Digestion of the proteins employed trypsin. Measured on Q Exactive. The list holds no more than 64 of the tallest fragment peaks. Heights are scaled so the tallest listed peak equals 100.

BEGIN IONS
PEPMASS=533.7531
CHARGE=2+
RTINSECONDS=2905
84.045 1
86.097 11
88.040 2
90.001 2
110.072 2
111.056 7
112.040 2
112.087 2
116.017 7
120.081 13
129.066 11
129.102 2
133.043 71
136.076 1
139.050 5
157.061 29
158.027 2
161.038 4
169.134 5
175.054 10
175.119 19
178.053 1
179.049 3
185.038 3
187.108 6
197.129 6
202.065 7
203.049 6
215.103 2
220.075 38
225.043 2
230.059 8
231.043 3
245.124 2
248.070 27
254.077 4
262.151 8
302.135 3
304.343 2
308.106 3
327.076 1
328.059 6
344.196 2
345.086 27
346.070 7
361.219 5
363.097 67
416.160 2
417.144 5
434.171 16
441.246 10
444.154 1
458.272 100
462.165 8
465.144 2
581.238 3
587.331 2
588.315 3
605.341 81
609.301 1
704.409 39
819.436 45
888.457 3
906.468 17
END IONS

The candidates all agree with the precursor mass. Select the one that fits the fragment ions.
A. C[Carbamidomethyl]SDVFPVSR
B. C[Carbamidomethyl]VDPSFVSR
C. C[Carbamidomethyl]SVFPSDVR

C[Carbamidomethyl]SDVFPVSR, option A. Ion matches (b and y): 11 for A, 4 for B and 4 for C.

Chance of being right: 99%
Assignments: 88.040 is immonium D; 112.087 is immonium R-17; 120.081 is immonium F; 133.043 is a_1; 169.134 is int. PV-28; 175.119 is y_1; 187.108 is int. VS; 197.129 is int. PV; 215.103 is int. DV; 220.075 is a_2; 230.059 is b_2-18; 245.124 is y_2-17; 248.070 is b_2; 262.151 is y_2; 302.135 is int. SDV; 344.196 is y_3-17; 345.086 is b_3-18; 361.219 is y_3; 363.097 is b_3; 434.171 is a_4; 441.246 is y_4-17; 444.154 is b_4-18; 458.272 is y_4; 462.165 is b_4; 587.331 is y_5-18; 588.315 is y_5-17; 605.341 is y_5; 704.409 is y_6; 819.436 is y_7; 888.457 is y_8-18; 906.468 is y_8